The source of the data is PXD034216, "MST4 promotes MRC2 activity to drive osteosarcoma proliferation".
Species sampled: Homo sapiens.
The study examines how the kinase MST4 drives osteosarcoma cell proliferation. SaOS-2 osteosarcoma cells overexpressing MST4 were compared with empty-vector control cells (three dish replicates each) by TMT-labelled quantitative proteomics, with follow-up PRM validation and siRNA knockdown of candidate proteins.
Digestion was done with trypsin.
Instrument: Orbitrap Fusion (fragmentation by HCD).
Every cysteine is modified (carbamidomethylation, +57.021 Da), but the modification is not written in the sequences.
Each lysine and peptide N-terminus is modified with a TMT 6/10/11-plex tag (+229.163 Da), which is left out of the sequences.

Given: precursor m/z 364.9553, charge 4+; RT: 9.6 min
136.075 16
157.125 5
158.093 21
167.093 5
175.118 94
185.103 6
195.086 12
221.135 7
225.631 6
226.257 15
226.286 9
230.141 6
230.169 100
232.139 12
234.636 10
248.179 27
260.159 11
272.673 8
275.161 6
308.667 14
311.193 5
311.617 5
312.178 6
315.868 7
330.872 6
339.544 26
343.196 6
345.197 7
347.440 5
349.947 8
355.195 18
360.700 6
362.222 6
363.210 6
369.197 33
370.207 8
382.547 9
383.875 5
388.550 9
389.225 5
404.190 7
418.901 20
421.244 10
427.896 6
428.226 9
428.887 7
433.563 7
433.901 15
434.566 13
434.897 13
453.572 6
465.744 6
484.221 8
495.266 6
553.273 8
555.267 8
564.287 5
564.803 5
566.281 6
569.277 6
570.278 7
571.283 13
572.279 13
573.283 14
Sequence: DRDKDGHR
Reliability: 99%
Molecular formula: C54[13C]8H103N19[15N]2O19 | Monoisotopic mass: 1455.7948 Da | Backbone bonds with an ion: 6 of 7 | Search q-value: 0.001 | Residues the ladder does not order: R2-D3
Matched peaks: 158.093 is y1-NH3, 175.118 is y1, 185.103 is y3 2+, 230.169 is intact tag, 308.667 is b3 2+, 312.178 is y2, 345.197 is b1, 360.700 is precursor-NH3 4+, 369.197 is y3, 382.547 is b6 3+, 421.244 is y5 2+, 484.221 is y4, 564.803 is b6-NH3 2+